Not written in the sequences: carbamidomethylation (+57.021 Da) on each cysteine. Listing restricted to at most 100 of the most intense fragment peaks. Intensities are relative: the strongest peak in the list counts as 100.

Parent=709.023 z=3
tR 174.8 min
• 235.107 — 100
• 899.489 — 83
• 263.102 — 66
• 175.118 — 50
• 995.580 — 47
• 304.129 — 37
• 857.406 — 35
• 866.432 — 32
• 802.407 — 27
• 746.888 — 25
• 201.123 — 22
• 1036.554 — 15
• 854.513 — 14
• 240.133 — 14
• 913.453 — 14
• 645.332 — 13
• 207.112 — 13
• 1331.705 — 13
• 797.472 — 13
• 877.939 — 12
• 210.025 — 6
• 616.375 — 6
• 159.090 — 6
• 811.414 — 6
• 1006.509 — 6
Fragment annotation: y1 +R (175.12), y5 (616.38), y8 +PAD (899.49), y9 +H (1036.55), y13++ (746.89), b2 +DF (263.10), y12-NH3++ (645.33), y14-NH3++ (802.41), y15-H2O++ (866.43), a2 (235.11), int(TV) (201.12), imm(W) (159.09)
Sequence: DFIEQWQAAHPADQITVR
Probability: 85%
Modifications: none; Elemental formula: C95H141N27O29

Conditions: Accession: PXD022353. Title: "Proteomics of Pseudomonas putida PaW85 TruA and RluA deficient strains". The sample was sourced from Pseudomonas putida KT2440. Conditions of this sample: strain: PaW85 (KT2440 isogenic); material: whole cells; genotype: truA deletion; medium: M9 glucose + casamino acids; time: mid-log phase. Proteolytic enzyme: trypsin. Measured on LTQ Orbitrap XL.